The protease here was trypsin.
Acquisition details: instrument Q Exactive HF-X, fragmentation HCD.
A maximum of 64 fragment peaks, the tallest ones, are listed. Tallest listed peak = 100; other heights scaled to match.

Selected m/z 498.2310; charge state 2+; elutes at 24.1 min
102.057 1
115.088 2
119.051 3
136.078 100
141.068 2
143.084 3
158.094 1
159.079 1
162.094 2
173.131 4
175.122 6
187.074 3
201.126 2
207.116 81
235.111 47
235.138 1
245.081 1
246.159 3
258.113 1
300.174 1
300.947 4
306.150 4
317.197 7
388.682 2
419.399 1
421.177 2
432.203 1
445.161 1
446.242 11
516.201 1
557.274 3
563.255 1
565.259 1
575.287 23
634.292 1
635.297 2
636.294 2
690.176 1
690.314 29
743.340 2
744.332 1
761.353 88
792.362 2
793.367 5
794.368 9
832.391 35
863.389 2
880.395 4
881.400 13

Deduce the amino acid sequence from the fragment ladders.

With a charge of 2+, the precursor at m/z 498.2310 amounts to 994.447 Da as a neutral molecule.

Beginning at water plus a proton (19.018), read the y ions from the C-terminus:
y1 175.122: +156.104 = R
y2 246.159: +71.037 = A
y3 317.197: +71.038 = A
y4 446.242: +129.045 = E
y5 575.287: +129.045 = E
y6 690.314: +115.027 = D
y7 761.353: +71.039 = A
y8 832.391: +71.038 = A
Delta mass, final y ion to intact peptide (MH+): 163.06 = Y

b-ion ladder, read starting at the N-terminus, from a single proton (1.007):
b2 235.111: +234.104 = a gap that may be A + Y, or F + S, or H + P (this step gives no order)
b3 306.150: +71.039 = A
b4 421.177: +115.027 = D

The matching sequence is YAADEEAAR, which has a calculated mass of 994.436 Da.

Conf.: 99%
Peak assignments: 102.057 is imm. E, 115.088 is AA-CO internal, 136.078 is imm. Y, 143.084 is AA internal, 158.094 is y1-NH3, 159.079 is AD-CO internal, 175.122 is y1, 187.074 is AD internal, 207.116 is a2, 235.111 is b2, 245.081 is DE internal, 246.159 is y2, 258.113 is AAD internal, 300.174 is y3-NH3, 306.150 is b3, 317.197 is y3, 421.177 is b4, 445.161 is ADEE internal, 446.242 is y4, 557.274 is y5-H2O, 575.287 is y5, 690.314 is y6, 743.340 is y7-H2O, 744.332 is y7-NH3, 761.353 is y7, 832.391 is y8